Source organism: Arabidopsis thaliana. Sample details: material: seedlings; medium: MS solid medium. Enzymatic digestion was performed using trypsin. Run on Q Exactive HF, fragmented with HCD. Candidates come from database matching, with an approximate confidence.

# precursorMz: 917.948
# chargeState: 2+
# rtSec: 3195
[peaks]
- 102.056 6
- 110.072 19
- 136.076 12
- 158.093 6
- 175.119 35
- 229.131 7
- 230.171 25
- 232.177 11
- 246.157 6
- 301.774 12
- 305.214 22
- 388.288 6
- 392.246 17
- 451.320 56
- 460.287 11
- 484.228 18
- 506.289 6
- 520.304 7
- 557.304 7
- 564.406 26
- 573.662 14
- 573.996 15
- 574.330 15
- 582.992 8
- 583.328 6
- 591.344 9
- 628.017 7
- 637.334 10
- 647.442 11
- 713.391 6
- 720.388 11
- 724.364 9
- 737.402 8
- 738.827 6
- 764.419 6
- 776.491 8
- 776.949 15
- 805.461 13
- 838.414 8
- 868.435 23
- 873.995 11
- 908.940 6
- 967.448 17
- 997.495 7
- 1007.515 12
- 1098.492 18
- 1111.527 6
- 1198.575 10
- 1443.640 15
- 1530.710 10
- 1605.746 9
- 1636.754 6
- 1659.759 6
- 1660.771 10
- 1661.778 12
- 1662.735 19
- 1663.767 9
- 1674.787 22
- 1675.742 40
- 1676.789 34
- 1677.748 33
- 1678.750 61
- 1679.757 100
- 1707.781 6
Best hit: [TMTpro]-SGGMSNEMYNTIAR 0.90
Bond coverage: 11 of 13 | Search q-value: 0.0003 | Neutral mass: 1833.881 Da
Peaks accounted for:
175.119,y1
868.435,y7
305.214,cleaved tag
1098.492,b8
392.246,b1
967.448,b7
574.330,y5
1443.640,y13
136.076,immonium Y
1661.778,b13 M+1
460.287,y4
1660.771,b13
637.334,b4
1198.575,y10
724.364,b5
737.402,y6
838.414,b6
557.304,y5-NH3
997.495,y8
229.131,y2-NH3
506.289,b3
908.940,prec-H2O 2+
158.093,y1-NH3
102.056,immonium E
1111.527,y9
246.157,y2